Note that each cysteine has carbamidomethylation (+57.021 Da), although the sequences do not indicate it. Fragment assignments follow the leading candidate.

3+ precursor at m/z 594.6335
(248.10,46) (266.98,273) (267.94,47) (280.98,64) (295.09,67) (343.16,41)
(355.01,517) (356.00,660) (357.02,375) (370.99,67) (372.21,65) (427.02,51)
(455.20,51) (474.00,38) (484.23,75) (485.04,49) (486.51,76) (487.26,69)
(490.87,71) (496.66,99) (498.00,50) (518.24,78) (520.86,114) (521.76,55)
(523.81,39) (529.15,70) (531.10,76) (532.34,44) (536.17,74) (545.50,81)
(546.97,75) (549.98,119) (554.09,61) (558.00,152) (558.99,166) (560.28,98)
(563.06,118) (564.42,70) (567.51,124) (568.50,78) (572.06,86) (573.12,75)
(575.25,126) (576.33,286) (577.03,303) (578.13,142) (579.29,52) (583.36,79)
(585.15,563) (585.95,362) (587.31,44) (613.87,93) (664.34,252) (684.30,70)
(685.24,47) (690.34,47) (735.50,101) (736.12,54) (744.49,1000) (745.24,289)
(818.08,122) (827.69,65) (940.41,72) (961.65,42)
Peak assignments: 295.09 [b2], 455.20 [b3], 496.66 [y13³⁺], 520.86 [y9²⁺], 549.98 [b9²⁺], 576.33 [y10-H2O²⁺], 585.15 [y10²⁺], 587.31 [y5], 613.87 [y11²⁺], 664.34 [y12²⁺], 684.30 [y6], 735.50 [y13-H2O²⁺], 744.49 [y13²⁺], 818.08 [y14²⁺]
Best hit: FFCTGEVKEPIVNNK (confidence 0.99)
Modified residues: only the fixed ones
Chemical formula: C80H124N20O24S
Theoretical neutral mass: 1780.8818 Da
Intensity explained: 33%
Residues the ladder does not order: V7-E9, I11-K15

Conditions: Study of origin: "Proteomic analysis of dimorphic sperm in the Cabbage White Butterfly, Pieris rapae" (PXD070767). The sample originates from Pieris rapae rapae. Proteins were cut into peptides with trypsin. Fragmentation was carried out by CID, with Orbitrap Fusion Lumos as the instrument. Fragments were measured at unit resolution, so match them within 0.5 m/z.